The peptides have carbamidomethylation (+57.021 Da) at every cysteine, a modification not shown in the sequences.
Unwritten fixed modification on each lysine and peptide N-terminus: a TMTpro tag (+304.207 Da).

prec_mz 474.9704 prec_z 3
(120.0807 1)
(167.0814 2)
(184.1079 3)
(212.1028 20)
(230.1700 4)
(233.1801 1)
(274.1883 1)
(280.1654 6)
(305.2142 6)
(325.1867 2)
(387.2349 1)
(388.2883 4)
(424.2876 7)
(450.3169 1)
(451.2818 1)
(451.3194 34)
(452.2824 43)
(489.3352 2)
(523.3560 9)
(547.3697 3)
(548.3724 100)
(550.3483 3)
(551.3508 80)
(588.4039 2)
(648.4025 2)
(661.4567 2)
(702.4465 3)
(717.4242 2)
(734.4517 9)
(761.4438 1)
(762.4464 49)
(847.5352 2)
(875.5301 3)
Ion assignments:
* 120.0807 = immonium F
* 184.1079 = int PN-CO
* 212.1028 = int PN
* 305.2142 = tag ion
* 325.1867 = int PNL
* 424.2876 = a1
* 451.3194 = y1
* 452.2824 = b1
* 523.3560 = a2
* 548.3724 = y2
* 551.3508 = b2
* 648.4025 = b3
* 661.4567 = y3
* 734.4517 = a4
* 762.4464 = b4
* 847.5352 = a5
* 875.5301 = b5
Matches:
#1 FVPNLPK: 0.99
Mods: only the fixed ones; Elemental formula: C56[13C]14H113N11[15N]4O15; Precursor error: +0.1 ppm; Intensity explained: 90%; Bond coverage: 6 of 6

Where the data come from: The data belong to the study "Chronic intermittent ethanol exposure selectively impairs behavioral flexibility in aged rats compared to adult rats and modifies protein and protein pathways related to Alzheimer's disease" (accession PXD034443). The biological source of the sample is Rattus norvegicus. Experimental condition: material: hippocampus; time: young adult (8 weeks old at start); tmt mix: ethanol gavage and water gavage rats; fraction: 20. The protein sample was treated with trypsin for digestion. Measured on Q Exactive HF.